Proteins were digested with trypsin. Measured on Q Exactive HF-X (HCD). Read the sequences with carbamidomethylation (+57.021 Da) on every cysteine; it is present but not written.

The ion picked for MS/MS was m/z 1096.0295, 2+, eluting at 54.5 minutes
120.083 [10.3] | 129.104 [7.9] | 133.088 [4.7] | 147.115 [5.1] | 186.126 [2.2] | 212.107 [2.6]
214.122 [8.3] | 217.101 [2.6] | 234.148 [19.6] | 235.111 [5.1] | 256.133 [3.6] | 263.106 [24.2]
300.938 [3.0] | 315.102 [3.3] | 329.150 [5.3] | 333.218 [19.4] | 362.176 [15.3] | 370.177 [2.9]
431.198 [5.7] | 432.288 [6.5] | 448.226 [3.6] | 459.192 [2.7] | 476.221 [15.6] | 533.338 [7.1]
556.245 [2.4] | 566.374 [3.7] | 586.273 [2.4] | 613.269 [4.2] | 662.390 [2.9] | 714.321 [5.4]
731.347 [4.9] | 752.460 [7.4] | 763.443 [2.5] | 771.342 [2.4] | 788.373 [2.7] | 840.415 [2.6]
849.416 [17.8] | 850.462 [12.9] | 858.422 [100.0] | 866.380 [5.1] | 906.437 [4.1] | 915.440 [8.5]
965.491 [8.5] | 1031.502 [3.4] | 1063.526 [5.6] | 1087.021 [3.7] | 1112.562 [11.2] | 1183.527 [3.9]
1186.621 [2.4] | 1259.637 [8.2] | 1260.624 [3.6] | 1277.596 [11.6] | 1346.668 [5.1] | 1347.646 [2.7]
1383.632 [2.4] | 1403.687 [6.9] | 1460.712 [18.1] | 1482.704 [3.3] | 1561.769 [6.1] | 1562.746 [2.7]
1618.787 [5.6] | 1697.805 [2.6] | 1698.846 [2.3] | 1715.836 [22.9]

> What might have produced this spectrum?
FDVNPGTGGSFFDSTETVVSK
Certainty: secure, 99%

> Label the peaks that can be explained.
120.083  imm. F
129.104  y1-H2O
147.115  y1
186.126  internal VN-CO
212.107  internal NP
214.122  internal VN
234.148  y2
235.111  a2
256.133  internal PGT
263.106  b2
329.150  internal DVN
333.218  y3
362.176  b3
370.177  internal NPGT
432.288  y4
448.226  a4
459.192  b4-NH3
476.221  b4
533.338  y5
556.245  b5-NH3
613.269  b6-NH3
714.321  b7-NH3
731.347  b7
771.342  b8-NH3
788.373  b8
849.416  y17-H2O²⁺
850.462  y8
858.422  y17²⁺
906.437  y18-H2O²⁺
915.440  y18²⁺
965.491  y9
1087.021  precursor-H2O²⁺
1112.562  y10
1259.637  y11
1346.668  y12
1403.687  y13
1460.712  y14
1561.769  y15
1618.787  y16
1715.836  y17

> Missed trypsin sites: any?
No missed cleavages.

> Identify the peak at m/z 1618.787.
m/z: 1618.787 | Ion: y16 | Description: the last 16 residues (GTGGSFFDSTETVVSK), charge 1+

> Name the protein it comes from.
Putative esterase (BTBSAS_60056, A0A2X0QNM2, Brochothrix thermosphacta), residues 505 to 525 (shared; other genes: 1).

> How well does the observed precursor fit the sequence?
That is an error of +14.9 ppm, since the calculated m/z is 1096.0131.